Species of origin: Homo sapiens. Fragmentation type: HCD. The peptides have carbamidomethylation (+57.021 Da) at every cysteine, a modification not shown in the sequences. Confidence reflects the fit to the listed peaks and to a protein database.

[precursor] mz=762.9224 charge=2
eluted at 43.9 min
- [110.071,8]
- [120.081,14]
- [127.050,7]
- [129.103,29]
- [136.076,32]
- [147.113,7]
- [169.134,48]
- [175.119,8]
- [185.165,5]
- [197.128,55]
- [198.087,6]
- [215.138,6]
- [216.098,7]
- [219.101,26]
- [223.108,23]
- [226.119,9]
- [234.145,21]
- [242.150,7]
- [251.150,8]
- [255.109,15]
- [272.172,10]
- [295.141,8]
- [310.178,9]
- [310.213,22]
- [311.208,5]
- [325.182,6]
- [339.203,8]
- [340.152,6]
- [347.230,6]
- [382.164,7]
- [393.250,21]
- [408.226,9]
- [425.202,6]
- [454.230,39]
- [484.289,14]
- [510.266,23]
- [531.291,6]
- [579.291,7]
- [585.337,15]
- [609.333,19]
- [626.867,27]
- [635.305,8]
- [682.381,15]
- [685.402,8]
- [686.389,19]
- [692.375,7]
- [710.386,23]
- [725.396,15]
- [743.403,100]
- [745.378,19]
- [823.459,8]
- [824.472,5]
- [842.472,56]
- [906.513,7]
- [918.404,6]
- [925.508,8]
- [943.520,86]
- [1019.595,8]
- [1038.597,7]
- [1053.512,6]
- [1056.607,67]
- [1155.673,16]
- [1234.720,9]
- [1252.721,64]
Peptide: GSQPVLTVGTTHISK 99%
Modifications: none | Protein: Endoplasmic reticulum lectin 1 (ERLEC1, Q96DZ1) | Species: Homo sapiens | Residues the ladder does not order: G1-Q3
Annotation: y7 = 743.403, y9 = 943.520, y10 = 1056.607, y12 = 1252.721, y8 = 842.472, int(PV) = 197.128, int(PV-CO) = 169.134, y1-H2O = 129.103, y12 2+ = 626.867, int(PVL) = 310.213, y2 = 234.145, y6 = 686.389, y11 = 1155.673, y5 = 585.337, y7-H2O = 725.396, y13-NH3 2+ = 682.381, b3-H2O = 255.109, y4 = 484.289, y12-H2O = 1234.720, int(QP) = 226.119, y9-H2O = 925.508, H immonium = 110.071, int(HI) = 251.150, y1 = 147.113, b2-H2O = 127.050, int(SQ) = 216.098, y10-H2O = 1038.597, int(SQ-H2O) = 198.087, y3 = 347.230, int(LT) = 215.138, y8-H2O = 824.472